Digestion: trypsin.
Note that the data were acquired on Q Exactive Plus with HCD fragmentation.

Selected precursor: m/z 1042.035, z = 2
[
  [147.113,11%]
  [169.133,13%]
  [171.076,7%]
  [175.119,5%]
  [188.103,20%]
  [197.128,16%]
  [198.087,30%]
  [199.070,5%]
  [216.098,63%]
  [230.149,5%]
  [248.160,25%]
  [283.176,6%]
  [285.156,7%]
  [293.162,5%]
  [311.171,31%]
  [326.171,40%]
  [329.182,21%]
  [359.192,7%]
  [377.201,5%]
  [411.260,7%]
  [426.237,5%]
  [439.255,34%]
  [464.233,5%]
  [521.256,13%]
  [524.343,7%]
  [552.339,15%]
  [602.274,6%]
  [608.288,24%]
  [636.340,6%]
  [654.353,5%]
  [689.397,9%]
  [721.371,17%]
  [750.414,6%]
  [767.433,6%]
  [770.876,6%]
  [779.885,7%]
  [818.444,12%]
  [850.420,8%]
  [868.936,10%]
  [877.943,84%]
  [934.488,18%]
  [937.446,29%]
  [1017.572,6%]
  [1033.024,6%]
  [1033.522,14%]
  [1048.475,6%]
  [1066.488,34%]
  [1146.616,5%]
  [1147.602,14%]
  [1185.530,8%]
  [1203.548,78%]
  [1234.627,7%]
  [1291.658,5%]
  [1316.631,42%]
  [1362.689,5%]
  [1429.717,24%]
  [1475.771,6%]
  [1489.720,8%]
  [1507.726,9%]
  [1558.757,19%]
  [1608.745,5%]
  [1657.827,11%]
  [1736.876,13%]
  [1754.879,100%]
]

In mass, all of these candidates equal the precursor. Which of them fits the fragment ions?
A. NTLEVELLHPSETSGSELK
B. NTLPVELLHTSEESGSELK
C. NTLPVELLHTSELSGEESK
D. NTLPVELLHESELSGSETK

Candidate D.

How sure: firm, 99%
Peak labels: y(1) = 147.113 | PV-CO internal = 169.133 | a(2) = 188.103 | PV internal = 197.128 | b(2)-H2O = 198.087 | b(2)-NH3 = 199.070 | b(2) = 216.098 | y(2)-H2O = 230.149 | y(2) = 248.160 | b(3)-H2O = 311.171 | PVE internal = 326.171 | b(3) = 329.182 | y(3)-H2O = 359.192 | y(3) = 377.201 | TLPV internal = 411.260 | b(4) = 426.237 | LPVE internal = 439.255 | y(4) = 464.233 | y(5) = 521.256 | PVELL internal = 552.339 | y(11)^2 = 602.274 | y(6) = 608.288 | b(6)-H2O = 636.340 | PVELLH internal = 689.397 | y(7) = 721.371 | b(7) = 767.433 | y(14)-H2O^2 = 770.876 | y(14)^2 = 779.885 | y(8) = 850.420 | y(16)-H2O^2 = 868.936 | y(16)^2 = 877.943 | y(17)^2 = 934.488 | y(9) = 937.446 | b(9) = 1017.572 | p-H2O^2 = 1033.024 | p-NH3^2 = 1033.522 | y(10)-H2O = 1048.475 | y(10) = 1066.488 | b(10) = 1146.616 | y(11)-H2O = 1185.530 | y(11) = 1203.548 | y(12) = 1316.631 | b(12) = 1362.689 | y(13) = 1429.717 | b(13) = 1475.771 | y(14) = 1558.757 | y(15) = 1657.827 | y(16)-H2O = 1736.876 | y(16) = 1754.879